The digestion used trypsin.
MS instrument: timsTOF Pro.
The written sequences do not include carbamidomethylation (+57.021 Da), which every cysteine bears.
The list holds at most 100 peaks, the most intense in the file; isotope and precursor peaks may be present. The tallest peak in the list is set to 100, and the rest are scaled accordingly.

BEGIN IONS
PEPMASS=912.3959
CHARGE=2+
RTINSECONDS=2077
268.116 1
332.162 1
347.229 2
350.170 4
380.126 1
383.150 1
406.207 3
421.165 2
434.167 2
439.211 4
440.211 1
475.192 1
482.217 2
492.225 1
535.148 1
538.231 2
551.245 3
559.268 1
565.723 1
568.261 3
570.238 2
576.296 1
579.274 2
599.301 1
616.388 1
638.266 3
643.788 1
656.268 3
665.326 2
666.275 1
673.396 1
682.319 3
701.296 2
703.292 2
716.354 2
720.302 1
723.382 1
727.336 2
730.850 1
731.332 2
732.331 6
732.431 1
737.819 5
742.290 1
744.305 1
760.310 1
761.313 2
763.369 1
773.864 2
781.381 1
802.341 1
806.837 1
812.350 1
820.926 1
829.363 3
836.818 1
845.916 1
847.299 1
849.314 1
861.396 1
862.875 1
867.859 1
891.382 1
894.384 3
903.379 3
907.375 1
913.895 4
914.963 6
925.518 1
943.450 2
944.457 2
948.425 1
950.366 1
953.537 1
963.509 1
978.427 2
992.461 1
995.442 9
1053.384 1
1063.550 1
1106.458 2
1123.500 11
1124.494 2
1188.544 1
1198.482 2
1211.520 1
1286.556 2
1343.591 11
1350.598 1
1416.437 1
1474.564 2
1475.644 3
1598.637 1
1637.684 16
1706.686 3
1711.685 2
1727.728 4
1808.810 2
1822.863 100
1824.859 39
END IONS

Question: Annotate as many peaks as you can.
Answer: 332.162 [b3-H2O+], 350.170 [b3+], 439.211 [y3+], 440.211 [y3+ 13C], 538.231 [b5+], 551.245 [y4-NH3+], 568.261 [y4+], 643.788 [y9++], 701.296 [b6+], 731.332 [y5+], 737.819 [y11++], 829.363 [b7+], 862.875 [y13++], 894.384 [y6+], 903.379 [parent-H2O++], 978.427 [y7-NH3+], 995.442 [y7+], 1106.458 [y8-NH3+], 1123.500 [y8+], 1124.494 [y8+ 13C], 1286.556 [y9+], 1343.591 [y10+], 1637.684 [y12+], 1706.686 [y13-H2O+]

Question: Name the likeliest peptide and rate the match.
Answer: {"VSYMGYQTYYEEYK": "almost certain, 99%"}

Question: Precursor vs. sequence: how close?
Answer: Computed m/z 912.3953, giving +0.7 ppm error.

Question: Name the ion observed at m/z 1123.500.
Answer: The m/z 1123.500 peak is y8+, meaning the last 8 residues (QTYYEEYK), charge 1+.

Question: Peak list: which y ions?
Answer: y3, y4, y5, y6, y7, y8, y9, y10, y11, y12 and y13.

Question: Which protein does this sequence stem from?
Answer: Outer membrane receptor proteins, mostly Fe transport (SAMN05444388_113112, A0A1M5UEQ7), residues 81 to 94.